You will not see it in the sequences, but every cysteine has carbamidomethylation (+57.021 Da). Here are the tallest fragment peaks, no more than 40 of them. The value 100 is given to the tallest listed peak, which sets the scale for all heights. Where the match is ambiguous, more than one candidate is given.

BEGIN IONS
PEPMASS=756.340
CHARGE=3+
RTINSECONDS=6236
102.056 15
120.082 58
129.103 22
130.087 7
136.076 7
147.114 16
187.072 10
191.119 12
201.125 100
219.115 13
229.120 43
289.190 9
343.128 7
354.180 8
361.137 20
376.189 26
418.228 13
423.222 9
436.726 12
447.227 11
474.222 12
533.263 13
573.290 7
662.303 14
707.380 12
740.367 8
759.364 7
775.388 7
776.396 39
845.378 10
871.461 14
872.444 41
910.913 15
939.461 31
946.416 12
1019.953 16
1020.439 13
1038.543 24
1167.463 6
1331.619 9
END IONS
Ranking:
  DIFAMDDKSENEPIEN[Deamidated]EAAK (prob. 99%)
Elemental formula: C95H147N23O39S
Calculated mass: 2265.9947 Da
Matched intensity: 68%
Bond coverage: 12 of 19
Protein: Succinate--CoA ligase [GDP-forming] subunit beta, mitochondrial (SUCLG2, Q96I99)
Neutral mass: 2265.998 Da
Order not shown by the fragments: D1-I2, D6-K8, S9-E12
Fragment annotation: 201.125 a2; 120.082 imm F; 229.120 b2; 872.444 y8; 376.189 b3; 129.103 y1-H2O; 147.114 y1; 1019.953 y18²⁺; 910.913 y16²⁺; 102.056 imm E; 662.303 y6; 219.115 FA internal; 418.228 y4; 533.263 y5; 946.416 y17²⁺; 436.726 y8²⁺; 191.119 FA-CO internal; 447.227 b4; 845.378 y15²⁺; 289.190 y3; 1331.619 y12; 130.087 y1-NH3; 775.388 y7

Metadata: Taxonomy: Homo sapiens. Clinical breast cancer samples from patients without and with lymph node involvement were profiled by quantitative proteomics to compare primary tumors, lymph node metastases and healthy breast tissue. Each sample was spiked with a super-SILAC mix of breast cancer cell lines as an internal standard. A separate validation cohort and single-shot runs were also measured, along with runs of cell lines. Sample details: strain: HMEC; material: cell line. The peptides result from digestion with trypsin. Fragmentation was done with HCD.